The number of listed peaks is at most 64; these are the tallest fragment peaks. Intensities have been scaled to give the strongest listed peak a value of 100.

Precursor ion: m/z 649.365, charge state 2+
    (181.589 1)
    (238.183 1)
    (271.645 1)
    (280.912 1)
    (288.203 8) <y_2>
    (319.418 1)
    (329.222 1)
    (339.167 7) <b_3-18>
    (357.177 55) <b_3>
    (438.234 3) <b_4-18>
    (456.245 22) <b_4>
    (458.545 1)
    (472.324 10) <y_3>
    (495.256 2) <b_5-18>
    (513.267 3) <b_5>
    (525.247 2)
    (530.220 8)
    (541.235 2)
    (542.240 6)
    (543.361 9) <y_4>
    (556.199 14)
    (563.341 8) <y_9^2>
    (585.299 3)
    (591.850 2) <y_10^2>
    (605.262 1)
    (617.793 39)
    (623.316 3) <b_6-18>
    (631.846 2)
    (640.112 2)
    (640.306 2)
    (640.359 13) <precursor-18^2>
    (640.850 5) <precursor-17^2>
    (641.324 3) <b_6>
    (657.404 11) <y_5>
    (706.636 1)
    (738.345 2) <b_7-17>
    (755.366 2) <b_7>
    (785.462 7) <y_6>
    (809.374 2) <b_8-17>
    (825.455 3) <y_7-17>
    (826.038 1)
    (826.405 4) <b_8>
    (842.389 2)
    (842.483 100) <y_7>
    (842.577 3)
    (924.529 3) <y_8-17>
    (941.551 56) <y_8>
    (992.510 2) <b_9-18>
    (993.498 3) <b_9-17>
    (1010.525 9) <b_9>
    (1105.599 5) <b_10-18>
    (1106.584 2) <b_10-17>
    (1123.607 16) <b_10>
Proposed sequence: DGK(+56.03)VGQNAK(+56.03)IR [85%]
PTMs: propionylation on K3 and propionylation on K9; Intensity explained: 80%

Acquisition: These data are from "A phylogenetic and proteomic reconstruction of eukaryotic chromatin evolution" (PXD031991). Recorded for this sample: organism: Acanthamoeba castellanii; extract: acid-extracted histones. Protease used: trypsin. Tandem mass spectra were obtained on Orbitrap Fusion Lumos by means of CID fragmentation.